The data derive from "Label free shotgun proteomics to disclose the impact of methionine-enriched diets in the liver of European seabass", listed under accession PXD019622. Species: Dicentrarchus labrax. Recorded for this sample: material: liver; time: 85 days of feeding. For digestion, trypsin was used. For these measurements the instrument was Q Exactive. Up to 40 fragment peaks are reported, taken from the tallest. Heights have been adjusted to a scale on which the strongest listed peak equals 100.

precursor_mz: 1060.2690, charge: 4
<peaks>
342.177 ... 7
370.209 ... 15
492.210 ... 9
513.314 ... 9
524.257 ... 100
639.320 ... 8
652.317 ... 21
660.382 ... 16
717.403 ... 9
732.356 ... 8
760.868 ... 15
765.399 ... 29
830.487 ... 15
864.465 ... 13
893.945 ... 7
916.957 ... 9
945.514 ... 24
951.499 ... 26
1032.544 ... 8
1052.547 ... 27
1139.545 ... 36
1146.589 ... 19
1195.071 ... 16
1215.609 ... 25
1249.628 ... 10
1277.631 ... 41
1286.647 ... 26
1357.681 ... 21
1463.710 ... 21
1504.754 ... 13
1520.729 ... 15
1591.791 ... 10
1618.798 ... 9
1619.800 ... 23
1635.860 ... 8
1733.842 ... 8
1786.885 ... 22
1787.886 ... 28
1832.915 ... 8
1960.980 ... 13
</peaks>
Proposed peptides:
  RALTAFGLDSNMWGVNVQPYSGSPANFAAYTSVLQPHDR 0.99
Mods: none
Share of listed intensity explained: 98%
Cleavages seen: 26 of 38
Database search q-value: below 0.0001
Protein match: glycine hydroxymethyltransferase (LOC127377667, A0A8C4H5R4)
Protein's organism: Dicentrarchus labrax
Order taken from the database: R1-A5, P19-S23, P24-A25, P36-R39
Matched peaks:
y4	524.257
b12	1277.631
y21++	1139.545
y6	765.399
y16 13C	1787.886
y9	1052.547
y11	1286.647
y8	951.499
y10	1215.609
b9	945.514
b15	1619.800
y16	1786.885
b13	1463.710
y5	652.317
y12	1357.681
b11	1146.589
b6	660.382
y22-NH3++	1195.071
int(GVNV)	370.209
b14	1520.729
b8	830.487
b14++	760.868
y7	864.465
y13	1504.754
b18	1960.980
a12	1249.628
b5	513.314
b17++	916.957
int(PYSGS)	492.210
y14	1618.798
b7	717.403
b16	1733.842
b17	1832.915
b12++	639.320
b10	1032.544
b13++	732.356
y16++	893.945
int(NVQ)	342.177